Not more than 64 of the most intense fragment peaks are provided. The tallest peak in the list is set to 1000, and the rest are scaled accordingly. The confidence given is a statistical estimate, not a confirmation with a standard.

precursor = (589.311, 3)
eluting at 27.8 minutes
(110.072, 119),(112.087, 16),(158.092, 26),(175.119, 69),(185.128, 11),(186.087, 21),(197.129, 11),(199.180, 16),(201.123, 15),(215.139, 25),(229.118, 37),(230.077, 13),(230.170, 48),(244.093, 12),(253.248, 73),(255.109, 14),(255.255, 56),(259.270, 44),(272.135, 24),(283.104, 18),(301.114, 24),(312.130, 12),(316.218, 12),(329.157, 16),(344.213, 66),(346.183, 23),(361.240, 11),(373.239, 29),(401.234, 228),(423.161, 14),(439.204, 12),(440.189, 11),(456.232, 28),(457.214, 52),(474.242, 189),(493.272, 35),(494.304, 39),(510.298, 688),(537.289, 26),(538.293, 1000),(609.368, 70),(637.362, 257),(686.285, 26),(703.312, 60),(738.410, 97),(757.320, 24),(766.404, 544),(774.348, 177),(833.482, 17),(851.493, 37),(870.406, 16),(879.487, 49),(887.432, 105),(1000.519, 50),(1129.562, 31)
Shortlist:
1. (+229.16)-NGHVEIIANDQGNR (confidence 99%)
Elemental formula: C70[13C]4H121N24[15N]O25
Calculated mass: 1764.9070 Da
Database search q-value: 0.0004
Observed mass: 1764.911 Da
Stretches of unproven order: N9-D10, G12-N13
Peak annotations: 110.072 [H immonium], 112.087 [R-NH3 immonium], 158.092 [y1-NH3], 175.119 [y1], 185.128 [int IA], 186.087 [int AN], 201.123 [int VE-CO], 229.118 [int VE], 230.077 [int ND], 230.170 [whole tag], 244.093 [int DQ], 272.135 [y2-NH3], 301.114 [int AND], 316.218 [a1], 329.157 [y3-NH3], 344.213 [b1], 346.183 [y3], 373.239 [a2], 401.234 [b2], 456.232 [y4-H2O], 457.214 [y4-NH3], 474.242 [y4], 510.298 [a3], 538.293 [b3], 609.368 [a4], 637.362 [b4], 686.285 [y6-NH3], 703.312 [y6], 738.410 [a5], 757.320 [y7-NH3], 766.404 [b5], 774.348 [y7], 851.493 [a6], 870.406 [y8-NH3], 879.487 [b6], 887.432 [y8], 1000.519 [y9], 1129.562 [y10]

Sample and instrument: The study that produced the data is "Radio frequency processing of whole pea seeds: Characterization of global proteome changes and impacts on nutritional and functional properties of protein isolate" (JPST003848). Derived from Lathyrus oleraceus subsp. oleraceus. Conditions of this sample: material: seed protein isolate. Protease: trypsin. Note that the instrument was Q Exactive.